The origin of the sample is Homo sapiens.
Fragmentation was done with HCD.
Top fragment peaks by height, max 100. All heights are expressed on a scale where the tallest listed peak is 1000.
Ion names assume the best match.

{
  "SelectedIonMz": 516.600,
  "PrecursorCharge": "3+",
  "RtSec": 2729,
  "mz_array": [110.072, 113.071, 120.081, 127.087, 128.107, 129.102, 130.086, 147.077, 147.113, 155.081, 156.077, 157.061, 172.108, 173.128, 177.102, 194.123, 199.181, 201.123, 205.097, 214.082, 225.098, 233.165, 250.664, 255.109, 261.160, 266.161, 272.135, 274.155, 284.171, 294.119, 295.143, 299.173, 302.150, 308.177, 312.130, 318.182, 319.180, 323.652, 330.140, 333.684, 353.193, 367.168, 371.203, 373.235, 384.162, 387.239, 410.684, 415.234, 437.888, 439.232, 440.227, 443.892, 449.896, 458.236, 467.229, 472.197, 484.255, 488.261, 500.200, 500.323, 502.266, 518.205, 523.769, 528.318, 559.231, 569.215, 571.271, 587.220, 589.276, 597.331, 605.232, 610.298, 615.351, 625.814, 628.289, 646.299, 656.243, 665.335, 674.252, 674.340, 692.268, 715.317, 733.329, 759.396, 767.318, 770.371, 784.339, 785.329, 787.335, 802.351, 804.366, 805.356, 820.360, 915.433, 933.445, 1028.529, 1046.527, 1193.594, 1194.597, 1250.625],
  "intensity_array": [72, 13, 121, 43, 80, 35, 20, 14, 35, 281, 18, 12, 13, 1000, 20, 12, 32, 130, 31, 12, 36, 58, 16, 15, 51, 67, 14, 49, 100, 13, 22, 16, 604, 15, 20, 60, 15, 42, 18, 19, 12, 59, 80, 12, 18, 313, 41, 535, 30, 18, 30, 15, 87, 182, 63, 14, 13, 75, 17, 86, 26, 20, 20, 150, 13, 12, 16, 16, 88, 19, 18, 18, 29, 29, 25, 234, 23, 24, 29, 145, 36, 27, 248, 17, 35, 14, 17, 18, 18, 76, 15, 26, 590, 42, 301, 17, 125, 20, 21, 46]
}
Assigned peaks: 147.11 [y1]; 284.17 [y2]; 371.20 [y3]; 458.24 [y4]; 589.28 [y5]; 295.14 [y5^2]; 646.30 [y6]; 323.65 [y6^2]; 733.33 [y7]; 367.17 [y7^2]; 820.36 [y8]; 410.68 [y8^2]; 933.45 [y9]; 467.23 [y9^2]; 1046.53 [y10]; 523.77 [y10^2]; 1193.59 [y11]; 1250.63 [y12]; 625.81 [y12^2]; 674.34 [y13^2]; 449.90 [y13^3]; 201.12 [b2]; 502.27 [b5]; 615.35 [b6]; 129.10 [y1-18]; 130.09 [y1-17]; 266.16 [y2-18]; 353.19 [y3-18]; 177.10 [y3-18^2]; 440.23 [y4-18]; 571.27 [y5-18]; 628.29 [y6-18]; 715.32 [y7-18]; 802.35 [y8-18]; 915.43 [y9-18]; 1028.53 [y10-18]; 665.34 [y13-18^2]; 484.26 [b5-18]; 173.13 [a2]; 127.09 [int PG-28]; 155.08 [int PG]; 205.10 [int GF]; 225.10 [int SH]; 233.17 [int FL-28]; 261.16 [int FL]; 294.12 [int SSH-18]; 302.15 [int PGF]; 312.13 [int SSH]; 318.18 [int GFL]; 415.23 [int IPGF]; 528.32 [int PGFLI]; 110.07 [H immonium]; 120.08 [F immonium]; 1194.60 [y11 13C]
First choice: SIPGFLISSGMSSHK
Match probability: 0.99
Chemical formula: C68H110N18O21S
Intensity explained: 82%
Protein match: Transcription initiation factor TFIID subunit 7-like (TAF7L, Q5H9L4)
Organism: Homo sapiens
Observed mass: 1546.778 Da
Residues whose order the peaks leave open: S1-I2